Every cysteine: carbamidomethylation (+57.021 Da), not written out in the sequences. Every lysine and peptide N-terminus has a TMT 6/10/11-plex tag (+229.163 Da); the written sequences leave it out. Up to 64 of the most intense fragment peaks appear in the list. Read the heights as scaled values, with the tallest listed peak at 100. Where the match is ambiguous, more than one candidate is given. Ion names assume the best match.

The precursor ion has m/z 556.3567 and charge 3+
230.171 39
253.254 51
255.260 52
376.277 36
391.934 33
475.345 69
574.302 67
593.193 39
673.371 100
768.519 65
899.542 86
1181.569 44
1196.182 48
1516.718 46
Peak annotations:
* 376.277 = y1 +K
* 475.345 = y2 +V
* 768.519 = y5 +PPV
* 574.302 = b3 +QSE
* 673.371 = b4 +V
* 899.542 = b6 +IL
* 230.171 = intact tag
Matches:
#1 QSEVILPPVVK 0.99
Mods: only the fixed ones
Elemental formula: C72[13C]8H137N15[15N]2O20
Intensity explained: 60%
Backbone bonds with an ion: 5 of 10
From protein: Tensin (MGAL_10B015864, A0A8B6H8R7)
Position in protein: 887-897
Observed mass: 1666.048 Da
Stretches of unproven order: Q1-E3, P7-V9

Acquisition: The sample comes from Mytilus galloprovincialis. Sample details: run type: fraction series; material: hemocytes; tmt mix: 5 control and 5 Vibrio splendidus infected pools; fraction: high pH fraction 6. Protein cleavage by trypsin. Spectrometer: LTQ Orbitrap Elite.